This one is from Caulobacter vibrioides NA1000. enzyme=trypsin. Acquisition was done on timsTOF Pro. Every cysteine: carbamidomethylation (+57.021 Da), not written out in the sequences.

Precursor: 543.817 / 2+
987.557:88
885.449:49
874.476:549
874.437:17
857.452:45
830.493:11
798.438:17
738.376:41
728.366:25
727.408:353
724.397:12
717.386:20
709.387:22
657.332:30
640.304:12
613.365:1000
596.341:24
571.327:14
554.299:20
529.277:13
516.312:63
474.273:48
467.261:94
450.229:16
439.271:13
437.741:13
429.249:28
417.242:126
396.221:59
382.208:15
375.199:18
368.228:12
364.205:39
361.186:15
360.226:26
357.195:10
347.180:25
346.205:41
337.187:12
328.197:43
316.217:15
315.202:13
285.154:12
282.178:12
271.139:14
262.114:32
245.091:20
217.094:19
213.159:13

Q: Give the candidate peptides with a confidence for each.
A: VLFNPVAQAK
Posterior probability: 0.99
Not ruled out: none

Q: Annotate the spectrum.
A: 346.205 is y3 +QAK, 417.242 is y4 +A, 516.312 is y5 +V, 613.365 is y6 +P, 727.408 is y7 +N, 364.205 is y7^2+, 874.476 is y8 +F, 437.741 is y8^2+, 987.557 is y9 +L, 213.159 is b2 +VL, 360.226 is b3 +F, 474.273 is b4 +N, 571.327 is b5 +P, 328.197 is y3-H2O, 596.341 is y6-NH3, 857.452 is y8-NH3, 554.299 is b5-NH3, 724.397 is b7-NH3, 271.139 is int AQA, 375.199 is int LFN, 382.208 is int NPVA, 396.221 is int PVAQ, 467.261 is int PVAQA

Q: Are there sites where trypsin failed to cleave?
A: No missed cleavages.

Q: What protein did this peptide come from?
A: Cytochrome bd-type quinol oxidase, subunit 1 cydA (cydA, A0A0H3C6B6), residues 175 to 184.

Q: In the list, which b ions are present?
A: b2, b3, b4 and b5.

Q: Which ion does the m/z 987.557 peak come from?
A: Peak m/z 987.557 -> y9: the last 9 residues (LFNPVAQAK), charge 1+.